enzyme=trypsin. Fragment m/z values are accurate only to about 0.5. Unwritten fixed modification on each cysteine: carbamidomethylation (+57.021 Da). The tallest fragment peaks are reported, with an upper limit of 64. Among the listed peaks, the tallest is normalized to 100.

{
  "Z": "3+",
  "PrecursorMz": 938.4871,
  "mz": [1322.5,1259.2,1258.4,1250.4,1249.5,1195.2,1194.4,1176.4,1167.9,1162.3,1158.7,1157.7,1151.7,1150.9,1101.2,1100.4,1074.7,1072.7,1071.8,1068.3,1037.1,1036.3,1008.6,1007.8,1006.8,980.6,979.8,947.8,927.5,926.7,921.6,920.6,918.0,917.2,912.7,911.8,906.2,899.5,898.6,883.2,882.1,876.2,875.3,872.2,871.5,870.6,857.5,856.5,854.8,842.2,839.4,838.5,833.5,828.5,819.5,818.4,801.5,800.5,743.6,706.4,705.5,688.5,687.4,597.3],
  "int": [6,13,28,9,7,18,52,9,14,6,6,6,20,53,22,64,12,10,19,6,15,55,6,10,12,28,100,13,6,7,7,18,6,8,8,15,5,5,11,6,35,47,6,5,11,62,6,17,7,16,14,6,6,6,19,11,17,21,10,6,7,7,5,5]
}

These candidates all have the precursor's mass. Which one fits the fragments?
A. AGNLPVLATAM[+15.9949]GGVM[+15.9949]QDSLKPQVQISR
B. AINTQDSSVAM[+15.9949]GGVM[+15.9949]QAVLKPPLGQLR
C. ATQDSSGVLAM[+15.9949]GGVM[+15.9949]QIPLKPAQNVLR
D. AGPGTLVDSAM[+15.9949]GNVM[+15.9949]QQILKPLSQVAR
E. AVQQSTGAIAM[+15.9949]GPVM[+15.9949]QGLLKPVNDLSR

Final answer: E, AVQQSTGAIAM[+15.9949]GPVM[+15.9949]QGLLKPVNDLSR. Match counts for b and y ions: 2 for A, 1 for B, 2 for C, 5 for D and 17 for E.

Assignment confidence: confident, 99%
Peaks accounted for:
  800.5 y7
  842.2 y15++
  870.6 y16++
  979.8 y18++
  1036.3 y19++
  1071.8 y20++
  1100.4 y21++
  1150.9 y22++
  1194.4 y23++
  1258.4 y24++
  1322.5 y25++
  882.1 y25+++
  856.5 b9
  1074.7 b11
  597.3 b6-H2O
  838.5 b9-H2O
  839.4 b9-NH3 or y24+++
  857.5 b9 M+1